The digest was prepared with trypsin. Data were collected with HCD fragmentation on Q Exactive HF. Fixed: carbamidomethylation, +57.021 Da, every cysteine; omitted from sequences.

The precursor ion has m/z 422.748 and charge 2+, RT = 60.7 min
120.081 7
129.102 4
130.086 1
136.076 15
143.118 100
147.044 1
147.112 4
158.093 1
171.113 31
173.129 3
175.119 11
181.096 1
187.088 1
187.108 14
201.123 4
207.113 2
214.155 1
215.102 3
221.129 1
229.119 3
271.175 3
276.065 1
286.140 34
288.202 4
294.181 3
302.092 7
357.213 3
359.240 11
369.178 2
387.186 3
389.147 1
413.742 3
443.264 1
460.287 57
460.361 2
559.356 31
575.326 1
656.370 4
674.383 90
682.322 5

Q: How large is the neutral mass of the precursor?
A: By the relation M = (m/z − 1.00728) × 2, M is 843.481 Da.

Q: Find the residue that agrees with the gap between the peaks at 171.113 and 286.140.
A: Subtraction gives 115.027, which matches the residue mass of aspartate (D) (115.027).

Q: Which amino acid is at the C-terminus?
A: Arginine, i.e. R.

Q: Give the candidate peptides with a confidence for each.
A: GLDVTAIR
Reliability: 99%

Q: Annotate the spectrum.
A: a2 at 143.118 | y1-NH3 at 158.093 | b2 at 171.113 | internal-VT-CO at 173.129 | y1 at 175.119 | internal-DV-CO at 187.108 | internal-VT at 201.123 | internal-DV at 215.102 | internal-LD at 229.119 | y2-NH3 at 271.175 | b3 at 286.140 | y2 at 288.202 | y3 at 359.240 | internal-DVTA at 387.186 | parent-H2O^2 at 413.742 | y4-NH3 at 443.264 | y4 at 460.287 | y5 at 559.356 | y6-H2O at 656.370 | y6 at 674.383

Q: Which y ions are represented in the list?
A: y1, y2, y3, y4, y5 and y6.

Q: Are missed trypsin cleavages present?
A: Zero missed sites.

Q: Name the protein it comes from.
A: DNA-directed RNA polymerase subunit beta' (rpoC, A0A3Q8CS41, Liquorilactobacillus hordei), residues 825 to 832.